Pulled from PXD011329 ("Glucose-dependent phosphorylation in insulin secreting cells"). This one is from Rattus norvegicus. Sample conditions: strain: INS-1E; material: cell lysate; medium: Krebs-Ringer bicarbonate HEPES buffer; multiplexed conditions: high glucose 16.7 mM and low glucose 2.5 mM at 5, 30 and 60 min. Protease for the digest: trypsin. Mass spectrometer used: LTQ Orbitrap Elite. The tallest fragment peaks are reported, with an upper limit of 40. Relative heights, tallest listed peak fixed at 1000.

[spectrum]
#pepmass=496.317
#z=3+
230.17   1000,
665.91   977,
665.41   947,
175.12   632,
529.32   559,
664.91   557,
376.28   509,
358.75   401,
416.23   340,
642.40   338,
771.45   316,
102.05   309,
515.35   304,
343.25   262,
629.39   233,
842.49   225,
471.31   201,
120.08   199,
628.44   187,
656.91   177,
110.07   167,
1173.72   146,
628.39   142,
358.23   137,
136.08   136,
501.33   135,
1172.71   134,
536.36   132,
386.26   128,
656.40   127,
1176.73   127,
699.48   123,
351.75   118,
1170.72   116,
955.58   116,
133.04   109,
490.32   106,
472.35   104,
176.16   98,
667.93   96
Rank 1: (tmt)-GELLEAIK(tmt)R
Confidence in the match: 0.99
Next best: none
Modifications: a TMT 6/10/11-plex tag on the N-terminus and a TMT 6/10/11-plex tag on K8
Calculated mass: 1485.9285 Da
Intensity explained: 45%
Backbone bonds with an ion: 6 of 8
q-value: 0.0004
Protein: Superoxide dismutase [Mn], mitochondrial (Sod2, P07895)
Interpreted peaks:
* 102.05 = imm(E)
* 175.12 = y(1)
* 230.17 = tag ion
* 358.75 = y(4)++
* 416.23 = b(2)
* 501.33 = a(3)
* 515.35 = y(2)-NH3
* 529.32 = b(3)
* 536.36 = y(7)++
* 628.44 = y(3)-NH3
* 642.40 = b(4)
* 656.91 = b(8)++
* 771.45 = b(5)
* 842.49 = b(6)